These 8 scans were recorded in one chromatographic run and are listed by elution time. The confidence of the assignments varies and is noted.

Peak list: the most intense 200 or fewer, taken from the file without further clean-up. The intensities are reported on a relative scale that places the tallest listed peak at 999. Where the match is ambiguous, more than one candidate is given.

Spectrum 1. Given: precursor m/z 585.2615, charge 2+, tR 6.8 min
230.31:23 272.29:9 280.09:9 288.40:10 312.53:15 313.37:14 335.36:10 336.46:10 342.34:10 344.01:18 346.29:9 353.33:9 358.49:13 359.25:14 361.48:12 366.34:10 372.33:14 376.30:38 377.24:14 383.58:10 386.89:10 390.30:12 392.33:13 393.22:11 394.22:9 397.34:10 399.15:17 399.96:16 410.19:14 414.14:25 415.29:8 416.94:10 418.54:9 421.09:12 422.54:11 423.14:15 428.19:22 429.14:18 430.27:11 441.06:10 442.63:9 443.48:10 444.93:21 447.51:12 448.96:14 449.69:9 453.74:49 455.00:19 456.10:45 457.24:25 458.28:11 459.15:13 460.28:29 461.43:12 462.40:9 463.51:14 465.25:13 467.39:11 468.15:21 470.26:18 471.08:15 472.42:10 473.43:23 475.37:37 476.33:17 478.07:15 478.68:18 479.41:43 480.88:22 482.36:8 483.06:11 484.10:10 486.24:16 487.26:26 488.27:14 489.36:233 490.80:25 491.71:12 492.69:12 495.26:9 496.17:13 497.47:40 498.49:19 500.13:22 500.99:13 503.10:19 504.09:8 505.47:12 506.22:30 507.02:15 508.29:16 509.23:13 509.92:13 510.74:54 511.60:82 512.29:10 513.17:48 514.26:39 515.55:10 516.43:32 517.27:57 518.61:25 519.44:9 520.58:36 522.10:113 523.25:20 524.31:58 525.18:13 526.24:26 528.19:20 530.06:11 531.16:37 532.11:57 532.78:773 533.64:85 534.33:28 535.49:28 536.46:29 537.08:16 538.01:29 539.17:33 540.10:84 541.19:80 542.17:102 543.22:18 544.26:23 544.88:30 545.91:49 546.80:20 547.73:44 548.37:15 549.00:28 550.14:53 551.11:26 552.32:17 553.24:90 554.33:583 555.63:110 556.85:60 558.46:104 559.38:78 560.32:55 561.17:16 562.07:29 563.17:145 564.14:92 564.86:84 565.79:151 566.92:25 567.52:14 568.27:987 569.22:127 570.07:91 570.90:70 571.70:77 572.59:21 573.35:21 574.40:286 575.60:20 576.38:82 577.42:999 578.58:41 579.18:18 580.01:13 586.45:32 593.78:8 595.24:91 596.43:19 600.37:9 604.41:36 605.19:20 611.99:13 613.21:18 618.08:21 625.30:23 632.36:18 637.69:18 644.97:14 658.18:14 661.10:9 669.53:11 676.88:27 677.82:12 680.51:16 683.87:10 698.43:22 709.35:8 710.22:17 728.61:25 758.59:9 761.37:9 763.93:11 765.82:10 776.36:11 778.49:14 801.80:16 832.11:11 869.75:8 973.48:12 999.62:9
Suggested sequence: unassigned

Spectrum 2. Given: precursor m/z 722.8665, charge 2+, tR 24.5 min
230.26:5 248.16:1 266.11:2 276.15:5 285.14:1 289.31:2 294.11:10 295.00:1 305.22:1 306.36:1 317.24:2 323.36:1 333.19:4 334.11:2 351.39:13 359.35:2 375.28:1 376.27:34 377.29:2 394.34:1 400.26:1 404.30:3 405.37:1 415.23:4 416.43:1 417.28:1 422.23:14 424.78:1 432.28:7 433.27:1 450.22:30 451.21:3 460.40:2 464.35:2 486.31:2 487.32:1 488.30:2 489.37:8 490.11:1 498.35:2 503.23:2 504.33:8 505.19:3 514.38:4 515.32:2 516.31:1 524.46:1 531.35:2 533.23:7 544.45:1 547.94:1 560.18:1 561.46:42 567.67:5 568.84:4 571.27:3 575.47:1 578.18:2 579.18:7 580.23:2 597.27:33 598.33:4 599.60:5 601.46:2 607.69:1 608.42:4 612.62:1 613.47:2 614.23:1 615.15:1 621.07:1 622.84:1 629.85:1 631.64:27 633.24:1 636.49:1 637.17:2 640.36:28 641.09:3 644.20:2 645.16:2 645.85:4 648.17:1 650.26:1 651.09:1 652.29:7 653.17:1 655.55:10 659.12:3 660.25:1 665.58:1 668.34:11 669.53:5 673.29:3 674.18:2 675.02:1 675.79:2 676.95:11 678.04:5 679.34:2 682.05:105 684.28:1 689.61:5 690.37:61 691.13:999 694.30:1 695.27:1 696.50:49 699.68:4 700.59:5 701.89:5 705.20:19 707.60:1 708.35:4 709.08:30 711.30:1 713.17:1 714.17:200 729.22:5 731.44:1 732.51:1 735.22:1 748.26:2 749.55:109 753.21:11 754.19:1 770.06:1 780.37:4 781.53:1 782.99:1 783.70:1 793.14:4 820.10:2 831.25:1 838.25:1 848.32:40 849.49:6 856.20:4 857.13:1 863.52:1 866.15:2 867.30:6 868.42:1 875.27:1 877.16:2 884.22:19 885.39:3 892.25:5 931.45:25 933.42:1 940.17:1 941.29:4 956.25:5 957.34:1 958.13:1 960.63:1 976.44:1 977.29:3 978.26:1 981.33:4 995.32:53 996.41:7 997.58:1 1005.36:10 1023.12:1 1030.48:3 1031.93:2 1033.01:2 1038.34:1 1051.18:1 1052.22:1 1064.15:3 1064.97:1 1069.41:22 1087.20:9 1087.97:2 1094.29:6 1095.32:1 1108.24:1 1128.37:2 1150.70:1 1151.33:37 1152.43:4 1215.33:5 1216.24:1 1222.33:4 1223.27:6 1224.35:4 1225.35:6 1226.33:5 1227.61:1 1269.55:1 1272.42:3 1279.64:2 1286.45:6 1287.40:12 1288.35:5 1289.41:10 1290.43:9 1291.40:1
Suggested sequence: no confident match

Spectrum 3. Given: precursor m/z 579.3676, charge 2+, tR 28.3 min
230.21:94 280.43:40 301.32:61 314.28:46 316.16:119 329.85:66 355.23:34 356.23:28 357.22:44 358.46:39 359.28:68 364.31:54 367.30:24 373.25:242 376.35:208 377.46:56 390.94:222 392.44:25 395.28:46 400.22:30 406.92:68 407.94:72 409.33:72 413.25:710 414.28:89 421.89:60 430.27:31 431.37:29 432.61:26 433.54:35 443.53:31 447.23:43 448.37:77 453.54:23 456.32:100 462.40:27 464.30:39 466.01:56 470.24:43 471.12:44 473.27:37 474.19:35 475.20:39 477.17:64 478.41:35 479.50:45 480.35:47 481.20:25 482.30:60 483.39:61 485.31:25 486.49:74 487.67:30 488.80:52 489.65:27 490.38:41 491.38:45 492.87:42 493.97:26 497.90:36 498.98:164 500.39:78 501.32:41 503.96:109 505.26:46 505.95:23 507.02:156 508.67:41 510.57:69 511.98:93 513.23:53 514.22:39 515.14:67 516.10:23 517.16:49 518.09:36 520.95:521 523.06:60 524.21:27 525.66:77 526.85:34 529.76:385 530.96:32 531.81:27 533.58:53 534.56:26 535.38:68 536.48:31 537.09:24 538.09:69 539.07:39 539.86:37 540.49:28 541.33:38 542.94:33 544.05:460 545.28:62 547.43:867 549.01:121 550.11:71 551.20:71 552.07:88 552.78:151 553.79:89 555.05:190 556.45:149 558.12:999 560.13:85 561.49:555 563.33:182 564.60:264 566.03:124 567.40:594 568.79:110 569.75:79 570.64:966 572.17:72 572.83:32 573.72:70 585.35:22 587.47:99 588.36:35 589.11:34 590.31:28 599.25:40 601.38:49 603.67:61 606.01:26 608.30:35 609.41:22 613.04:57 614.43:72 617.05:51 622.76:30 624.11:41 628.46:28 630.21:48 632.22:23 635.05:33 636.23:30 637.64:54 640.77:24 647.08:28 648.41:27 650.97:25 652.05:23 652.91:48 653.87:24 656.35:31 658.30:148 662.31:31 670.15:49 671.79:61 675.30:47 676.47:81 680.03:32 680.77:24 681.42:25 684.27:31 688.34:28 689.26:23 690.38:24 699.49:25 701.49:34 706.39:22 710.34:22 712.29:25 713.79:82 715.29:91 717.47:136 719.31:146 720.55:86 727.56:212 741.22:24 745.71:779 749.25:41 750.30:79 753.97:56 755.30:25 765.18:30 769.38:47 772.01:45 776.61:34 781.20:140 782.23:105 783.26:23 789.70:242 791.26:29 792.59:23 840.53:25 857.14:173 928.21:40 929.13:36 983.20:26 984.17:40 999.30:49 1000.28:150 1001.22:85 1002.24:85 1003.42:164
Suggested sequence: no reliable match

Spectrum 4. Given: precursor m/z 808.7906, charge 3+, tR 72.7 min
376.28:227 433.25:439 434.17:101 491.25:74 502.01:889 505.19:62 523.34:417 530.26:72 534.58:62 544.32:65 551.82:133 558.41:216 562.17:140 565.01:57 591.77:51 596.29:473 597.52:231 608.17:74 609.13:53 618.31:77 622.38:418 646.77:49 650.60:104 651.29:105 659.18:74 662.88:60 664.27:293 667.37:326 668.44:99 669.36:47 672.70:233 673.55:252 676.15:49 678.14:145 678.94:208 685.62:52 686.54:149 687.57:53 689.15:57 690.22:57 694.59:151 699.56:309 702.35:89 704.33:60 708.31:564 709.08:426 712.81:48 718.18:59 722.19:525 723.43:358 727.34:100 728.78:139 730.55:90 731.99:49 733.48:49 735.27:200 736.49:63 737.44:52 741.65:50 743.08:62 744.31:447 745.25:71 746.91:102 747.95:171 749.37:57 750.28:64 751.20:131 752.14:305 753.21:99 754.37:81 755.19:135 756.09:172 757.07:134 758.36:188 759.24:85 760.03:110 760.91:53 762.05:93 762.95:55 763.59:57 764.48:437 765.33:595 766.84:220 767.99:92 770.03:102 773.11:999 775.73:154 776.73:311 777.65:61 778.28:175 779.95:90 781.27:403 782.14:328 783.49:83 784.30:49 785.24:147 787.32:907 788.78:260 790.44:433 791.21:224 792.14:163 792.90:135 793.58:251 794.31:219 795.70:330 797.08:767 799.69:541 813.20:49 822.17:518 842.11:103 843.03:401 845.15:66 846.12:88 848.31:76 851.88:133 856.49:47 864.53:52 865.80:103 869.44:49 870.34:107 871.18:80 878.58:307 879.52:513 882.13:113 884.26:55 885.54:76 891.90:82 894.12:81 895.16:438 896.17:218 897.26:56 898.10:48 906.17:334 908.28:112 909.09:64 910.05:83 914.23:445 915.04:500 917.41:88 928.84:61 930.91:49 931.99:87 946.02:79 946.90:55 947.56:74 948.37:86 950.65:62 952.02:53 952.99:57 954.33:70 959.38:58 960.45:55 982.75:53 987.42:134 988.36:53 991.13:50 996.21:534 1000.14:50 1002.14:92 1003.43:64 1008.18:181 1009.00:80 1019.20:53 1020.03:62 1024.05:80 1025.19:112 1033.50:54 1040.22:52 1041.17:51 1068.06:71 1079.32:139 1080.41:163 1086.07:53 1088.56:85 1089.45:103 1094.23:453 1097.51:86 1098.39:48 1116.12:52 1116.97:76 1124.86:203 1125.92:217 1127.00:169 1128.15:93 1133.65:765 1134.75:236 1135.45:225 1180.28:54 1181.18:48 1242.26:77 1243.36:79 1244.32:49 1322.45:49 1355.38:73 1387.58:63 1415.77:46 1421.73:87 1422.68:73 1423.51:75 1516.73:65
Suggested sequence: unidentified

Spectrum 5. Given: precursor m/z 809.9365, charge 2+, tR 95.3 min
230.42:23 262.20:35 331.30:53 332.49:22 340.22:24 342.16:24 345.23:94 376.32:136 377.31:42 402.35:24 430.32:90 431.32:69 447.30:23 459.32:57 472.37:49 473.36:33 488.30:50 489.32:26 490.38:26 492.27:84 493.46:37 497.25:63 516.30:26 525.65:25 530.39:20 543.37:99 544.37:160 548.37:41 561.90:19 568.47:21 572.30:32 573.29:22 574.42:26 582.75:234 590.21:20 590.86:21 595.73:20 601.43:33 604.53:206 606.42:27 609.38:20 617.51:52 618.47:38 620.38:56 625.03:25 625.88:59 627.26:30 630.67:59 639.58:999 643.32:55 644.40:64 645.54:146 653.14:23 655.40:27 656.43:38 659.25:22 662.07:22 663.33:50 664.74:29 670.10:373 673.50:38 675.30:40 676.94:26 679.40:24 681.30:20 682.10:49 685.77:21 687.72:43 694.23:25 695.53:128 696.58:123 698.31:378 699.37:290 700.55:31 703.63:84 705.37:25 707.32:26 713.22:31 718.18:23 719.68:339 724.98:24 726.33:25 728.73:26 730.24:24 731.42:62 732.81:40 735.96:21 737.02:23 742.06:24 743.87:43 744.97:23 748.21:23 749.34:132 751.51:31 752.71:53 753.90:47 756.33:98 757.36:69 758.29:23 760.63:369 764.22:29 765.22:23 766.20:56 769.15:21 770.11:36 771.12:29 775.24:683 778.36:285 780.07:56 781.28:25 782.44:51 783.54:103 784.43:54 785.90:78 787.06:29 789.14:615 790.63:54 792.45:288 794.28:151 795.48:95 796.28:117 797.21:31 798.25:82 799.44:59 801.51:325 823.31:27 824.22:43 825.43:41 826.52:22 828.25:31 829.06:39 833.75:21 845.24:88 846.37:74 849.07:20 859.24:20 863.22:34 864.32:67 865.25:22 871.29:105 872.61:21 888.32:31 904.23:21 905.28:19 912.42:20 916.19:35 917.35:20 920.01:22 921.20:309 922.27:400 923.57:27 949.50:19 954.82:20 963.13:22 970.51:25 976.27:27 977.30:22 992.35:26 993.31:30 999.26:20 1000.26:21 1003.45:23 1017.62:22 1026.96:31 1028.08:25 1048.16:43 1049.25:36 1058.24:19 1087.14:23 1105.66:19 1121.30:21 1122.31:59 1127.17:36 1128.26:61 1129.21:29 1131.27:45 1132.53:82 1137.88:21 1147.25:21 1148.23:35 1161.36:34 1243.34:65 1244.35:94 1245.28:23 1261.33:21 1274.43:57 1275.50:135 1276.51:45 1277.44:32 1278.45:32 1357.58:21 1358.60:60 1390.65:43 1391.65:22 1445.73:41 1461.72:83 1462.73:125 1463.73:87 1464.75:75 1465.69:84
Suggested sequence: [+229.1629]-DFM[+15.9949]RGYVEK[+229.1629]
Estimated confidence: doubtful, 30%
Not ruled out: another sequence or form [leaning, 70%]
Ion assignments:
345.23  b1
376.32  y1
377.31  y1 M+1
492.27  b2
493.46  b2 M+1
604.53  y3
639.58  b3
778.36  b4-NH3

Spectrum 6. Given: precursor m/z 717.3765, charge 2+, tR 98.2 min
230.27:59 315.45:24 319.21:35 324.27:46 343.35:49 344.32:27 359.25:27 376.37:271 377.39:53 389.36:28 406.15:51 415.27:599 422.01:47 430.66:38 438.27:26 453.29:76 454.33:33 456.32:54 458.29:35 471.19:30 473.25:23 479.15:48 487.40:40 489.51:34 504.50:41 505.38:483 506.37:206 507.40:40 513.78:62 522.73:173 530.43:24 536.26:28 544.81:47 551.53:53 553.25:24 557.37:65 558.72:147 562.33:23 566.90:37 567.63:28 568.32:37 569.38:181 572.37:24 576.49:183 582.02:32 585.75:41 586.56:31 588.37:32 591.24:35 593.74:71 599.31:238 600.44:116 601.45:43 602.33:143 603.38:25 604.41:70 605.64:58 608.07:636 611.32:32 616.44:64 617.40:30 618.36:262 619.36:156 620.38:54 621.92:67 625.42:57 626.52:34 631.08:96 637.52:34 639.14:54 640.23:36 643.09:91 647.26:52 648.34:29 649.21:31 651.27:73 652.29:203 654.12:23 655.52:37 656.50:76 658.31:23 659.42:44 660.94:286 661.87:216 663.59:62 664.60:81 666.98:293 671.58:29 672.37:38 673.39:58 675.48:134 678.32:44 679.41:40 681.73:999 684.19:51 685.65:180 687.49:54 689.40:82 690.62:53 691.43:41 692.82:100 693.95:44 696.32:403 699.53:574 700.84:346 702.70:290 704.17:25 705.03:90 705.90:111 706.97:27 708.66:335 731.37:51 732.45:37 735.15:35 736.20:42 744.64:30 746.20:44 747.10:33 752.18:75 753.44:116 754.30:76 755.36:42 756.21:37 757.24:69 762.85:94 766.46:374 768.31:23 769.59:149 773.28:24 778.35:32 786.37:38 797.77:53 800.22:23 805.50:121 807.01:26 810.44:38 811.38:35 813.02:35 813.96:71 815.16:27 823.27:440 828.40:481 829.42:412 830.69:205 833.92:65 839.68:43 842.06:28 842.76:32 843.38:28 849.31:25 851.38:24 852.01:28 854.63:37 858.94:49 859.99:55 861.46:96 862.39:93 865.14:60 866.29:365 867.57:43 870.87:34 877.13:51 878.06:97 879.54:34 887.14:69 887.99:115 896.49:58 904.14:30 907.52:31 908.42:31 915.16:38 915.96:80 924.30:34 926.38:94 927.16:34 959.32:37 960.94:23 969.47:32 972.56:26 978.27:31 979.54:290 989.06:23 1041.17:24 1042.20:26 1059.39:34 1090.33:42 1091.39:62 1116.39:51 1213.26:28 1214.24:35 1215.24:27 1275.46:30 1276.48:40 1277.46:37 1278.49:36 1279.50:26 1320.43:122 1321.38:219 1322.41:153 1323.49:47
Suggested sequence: no peptide assigned

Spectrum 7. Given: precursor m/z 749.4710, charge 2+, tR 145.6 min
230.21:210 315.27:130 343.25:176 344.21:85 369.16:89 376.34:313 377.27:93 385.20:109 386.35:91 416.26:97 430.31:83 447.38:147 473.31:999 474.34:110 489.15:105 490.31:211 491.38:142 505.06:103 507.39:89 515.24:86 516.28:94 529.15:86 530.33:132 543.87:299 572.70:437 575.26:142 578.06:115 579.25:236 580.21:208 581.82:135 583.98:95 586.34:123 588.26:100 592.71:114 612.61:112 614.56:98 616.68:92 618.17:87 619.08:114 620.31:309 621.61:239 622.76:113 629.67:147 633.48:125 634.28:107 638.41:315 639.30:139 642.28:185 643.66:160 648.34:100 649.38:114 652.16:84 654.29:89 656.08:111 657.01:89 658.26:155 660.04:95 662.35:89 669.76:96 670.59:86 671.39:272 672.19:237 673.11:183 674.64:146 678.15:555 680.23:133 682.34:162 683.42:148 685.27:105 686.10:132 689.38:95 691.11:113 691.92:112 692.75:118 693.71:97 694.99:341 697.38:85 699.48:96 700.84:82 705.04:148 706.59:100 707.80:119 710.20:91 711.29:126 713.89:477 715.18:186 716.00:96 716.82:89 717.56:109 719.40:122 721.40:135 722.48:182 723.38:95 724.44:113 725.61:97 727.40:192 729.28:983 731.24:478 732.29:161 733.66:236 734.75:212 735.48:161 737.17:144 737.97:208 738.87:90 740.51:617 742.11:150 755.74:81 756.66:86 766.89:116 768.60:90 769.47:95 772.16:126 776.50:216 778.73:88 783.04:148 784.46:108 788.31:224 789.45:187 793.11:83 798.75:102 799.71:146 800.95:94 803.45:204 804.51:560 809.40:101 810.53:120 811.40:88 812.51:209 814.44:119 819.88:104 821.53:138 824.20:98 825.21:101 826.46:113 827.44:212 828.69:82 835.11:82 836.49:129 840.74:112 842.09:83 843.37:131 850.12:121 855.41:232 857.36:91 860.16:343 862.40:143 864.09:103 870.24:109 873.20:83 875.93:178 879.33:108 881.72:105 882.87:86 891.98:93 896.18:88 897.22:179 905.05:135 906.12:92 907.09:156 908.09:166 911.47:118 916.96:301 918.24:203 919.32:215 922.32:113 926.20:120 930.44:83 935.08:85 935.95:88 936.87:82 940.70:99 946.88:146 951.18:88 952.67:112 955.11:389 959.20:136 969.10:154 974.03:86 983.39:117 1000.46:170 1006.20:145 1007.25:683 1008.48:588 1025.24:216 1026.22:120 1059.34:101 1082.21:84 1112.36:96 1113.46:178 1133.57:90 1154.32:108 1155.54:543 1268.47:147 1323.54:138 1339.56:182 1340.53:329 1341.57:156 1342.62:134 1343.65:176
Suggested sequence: unassigned

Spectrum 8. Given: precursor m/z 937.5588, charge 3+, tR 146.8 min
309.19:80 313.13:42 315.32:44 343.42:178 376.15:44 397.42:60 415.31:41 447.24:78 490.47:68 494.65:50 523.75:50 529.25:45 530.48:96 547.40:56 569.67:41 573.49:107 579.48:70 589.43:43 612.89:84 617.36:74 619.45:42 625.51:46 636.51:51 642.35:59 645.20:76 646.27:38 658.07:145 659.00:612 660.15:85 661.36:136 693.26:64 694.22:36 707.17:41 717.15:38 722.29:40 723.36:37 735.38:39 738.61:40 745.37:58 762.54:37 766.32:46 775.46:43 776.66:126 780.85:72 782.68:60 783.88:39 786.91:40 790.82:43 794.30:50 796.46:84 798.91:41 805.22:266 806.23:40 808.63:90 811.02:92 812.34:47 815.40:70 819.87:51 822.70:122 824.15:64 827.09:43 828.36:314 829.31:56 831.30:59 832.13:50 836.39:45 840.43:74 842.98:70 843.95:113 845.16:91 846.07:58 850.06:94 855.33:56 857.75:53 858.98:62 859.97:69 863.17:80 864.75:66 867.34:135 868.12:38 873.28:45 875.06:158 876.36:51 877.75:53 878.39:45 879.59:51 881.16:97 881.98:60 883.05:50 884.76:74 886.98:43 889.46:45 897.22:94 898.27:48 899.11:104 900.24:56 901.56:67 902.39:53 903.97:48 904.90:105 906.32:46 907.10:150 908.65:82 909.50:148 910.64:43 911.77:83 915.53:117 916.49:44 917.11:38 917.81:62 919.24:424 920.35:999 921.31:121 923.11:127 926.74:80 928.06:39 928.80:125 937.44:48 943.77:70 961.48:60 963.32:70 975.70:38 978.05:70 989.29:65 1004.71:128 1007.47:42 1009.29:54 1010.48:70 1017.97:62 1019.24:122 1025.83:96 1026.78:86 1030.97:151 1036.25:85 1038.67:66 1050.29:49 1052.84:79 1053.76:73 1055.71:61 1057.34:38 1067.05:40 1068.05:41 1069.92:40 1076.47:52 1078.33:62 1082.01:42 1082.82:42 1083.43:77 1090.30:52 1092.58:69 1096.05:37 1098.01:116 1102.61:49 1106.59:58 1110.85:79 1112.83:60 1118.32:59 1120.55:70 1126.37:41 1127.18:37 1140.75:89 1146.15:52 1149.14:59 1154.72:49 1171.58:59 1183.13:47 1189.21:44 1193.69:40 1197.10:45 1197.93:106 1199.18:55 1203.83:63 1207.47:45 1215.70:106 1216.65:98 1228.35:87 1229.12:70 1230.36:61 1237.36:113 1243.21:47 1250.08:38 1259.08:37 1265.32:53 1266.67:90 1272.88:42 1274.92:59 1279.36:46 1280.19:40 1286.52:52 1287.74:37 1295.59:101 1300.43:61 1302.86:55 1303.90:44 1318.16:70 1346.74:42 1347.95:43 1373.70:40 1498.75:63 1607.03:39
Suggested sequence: no peptide assigned

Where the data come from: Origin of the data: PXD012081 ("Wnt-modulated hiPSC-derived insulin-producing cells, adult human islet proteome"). Derived from Homo sapiens. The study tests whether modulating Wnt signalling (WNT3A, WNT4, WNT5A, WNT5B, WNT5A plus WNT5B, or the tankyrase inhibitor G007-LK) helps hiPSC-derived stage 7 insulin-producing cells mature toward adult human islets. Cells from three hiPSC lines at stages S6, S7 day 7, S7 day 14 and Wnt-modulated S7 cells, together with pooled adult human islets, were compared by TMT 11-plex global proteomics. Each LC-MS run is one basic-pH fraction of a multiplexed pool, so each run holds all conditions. Sample details: run type: fraction series; material: hiPSC-derived pancreatic endocrine cells and adult pancreatic islets (mixed in TMT pool); extract: basic pH reversed-phase peptide fraction. Peptides were produced with trypsin as the protease. MS2 spectra: CID, acquired on Orbitrap Fusion. The fragment scans are low resolution (about ±0.5 m/z).